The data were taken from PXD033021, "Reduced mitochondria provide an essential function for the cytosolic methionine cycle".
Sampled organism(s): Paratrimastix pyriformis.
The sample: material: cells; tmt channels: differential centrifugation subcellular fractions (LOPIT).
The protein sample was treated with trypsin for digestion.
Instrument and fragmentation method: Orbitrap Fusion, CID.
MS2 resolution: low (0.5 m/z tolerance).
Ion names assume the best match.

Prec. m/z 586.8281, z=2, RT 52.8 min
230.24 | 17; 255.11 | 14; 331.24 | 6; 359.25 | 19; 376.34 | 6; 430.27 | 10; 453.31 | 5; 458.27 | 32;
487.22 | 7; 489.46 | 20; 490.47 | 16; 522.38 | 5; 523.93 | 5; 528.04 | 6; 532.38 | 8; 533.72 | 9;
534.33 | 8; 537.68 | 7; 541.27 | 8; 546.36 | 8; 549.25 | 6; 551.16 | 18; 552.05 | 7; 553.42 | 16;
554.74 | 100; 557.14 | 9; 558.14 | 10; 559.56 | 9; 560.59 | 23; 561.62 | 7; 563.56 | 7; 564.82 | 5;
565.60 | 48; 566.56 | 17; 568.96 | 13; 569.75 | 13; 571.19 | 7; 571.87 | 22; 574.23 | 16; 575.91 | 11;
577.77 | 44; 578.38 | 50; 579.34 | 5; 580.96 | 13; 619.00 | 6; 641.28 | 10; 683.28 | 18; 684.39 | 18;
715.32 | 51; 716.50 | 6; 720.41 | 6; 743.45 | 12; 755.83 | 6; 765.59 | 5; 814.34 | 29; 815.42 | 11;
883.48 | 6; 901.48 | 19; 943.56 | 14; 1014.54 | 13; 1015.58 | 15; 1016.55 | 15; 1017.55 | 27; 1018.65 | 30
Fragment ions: y4 458.27; y7 743.45; b2 430.27; b3 487.22; b5 715.32; b7 901.48; y2-NH3 255.11; b7-H2O 883.48; a1 331.24; b1 or y3 359.25; y8 or b6 814.34; parent-H2O++ 577.77; b5 M+1 716.50
Sequence: [TMT6plex]-EAGVEVSPR
Assignment confidence: 0.98
Chemical formula: C47[13C]4H86N13[15N]O17 | Precursor mass error: +1.4 ppm | Intensity explained: 25% | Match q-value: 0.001 | From protein: Ribosome production factor 1 (PAPYR_6219, A0ABQ8UI52) | Order not shown by the fragments: E1-A2, V4-E5, V6-S7, P8-R9